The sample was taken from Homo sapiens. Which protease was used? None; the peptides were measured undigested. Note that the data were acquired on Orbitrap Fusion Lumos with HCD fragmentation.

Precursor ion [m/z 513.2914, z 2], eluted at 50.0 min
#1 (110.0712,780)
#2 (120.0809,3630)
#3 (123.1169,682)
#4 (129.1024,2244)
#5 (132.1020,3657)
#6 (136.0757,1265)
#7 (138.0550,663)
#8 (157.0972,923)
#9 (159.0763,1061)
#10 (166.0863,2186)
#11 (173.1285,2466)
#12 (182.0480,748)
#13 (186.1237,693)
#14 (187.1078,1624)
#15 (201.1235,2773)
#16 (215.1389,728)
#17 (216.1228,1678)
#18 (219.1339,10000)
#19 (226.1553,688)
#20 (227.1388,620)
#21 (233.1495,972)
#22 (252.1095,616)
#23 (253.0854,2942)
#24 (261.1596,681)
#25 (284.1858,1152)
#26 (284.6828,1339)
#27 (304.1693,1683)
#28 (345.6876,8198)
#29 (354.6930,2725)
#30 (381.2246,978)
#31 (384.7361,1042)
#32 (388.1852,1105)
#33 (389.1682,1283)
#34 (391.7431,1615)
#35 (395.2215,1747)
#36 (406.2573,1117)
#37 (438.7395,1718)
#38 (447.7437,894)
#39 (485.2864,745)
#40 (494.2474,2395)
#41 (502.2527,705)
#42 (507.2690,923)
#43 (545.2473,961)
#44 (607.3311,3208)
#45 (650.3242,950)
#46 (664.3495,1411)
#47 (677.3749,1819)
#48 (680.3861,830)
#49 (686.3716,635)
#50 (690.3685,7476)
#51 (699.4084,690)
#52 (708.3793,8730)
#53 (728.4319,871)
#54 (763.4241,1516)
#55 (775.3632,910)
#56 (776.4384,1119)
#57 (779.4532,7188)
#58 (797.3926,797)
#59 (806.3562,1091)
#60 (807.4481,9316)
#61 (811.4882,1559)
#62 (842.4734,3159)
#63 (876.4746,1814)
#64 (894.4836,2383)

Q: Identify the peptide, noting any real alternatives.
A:
* RHAELTVSL - 0.90
* PRPQGATVSL - 0.05
The fragments do not clearly separate these candidates.

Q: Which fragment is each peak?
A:
110.0712	immonium H
132.1020	y1
187.1078	internal VS
201.1235	y2-H2O
215.1389	internal LT
219.1339	y2
304.1693	b5²⁺
345.6876	b6-H2O²⁺
354.6930	b6²⁺
395.2215	b7-H2O²⁺
438.7395	b8-H2O²⁺
447.7437	b8²⁺
494.2474	b4
607.3311	b5
680.3861	a6
690.3685	b6-H2O
708.3793	b6
779.4532	a7
807.4481	b7
876.4746	b8-H2O
894.4836	b8

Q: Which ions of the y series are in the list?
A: y1 and y2.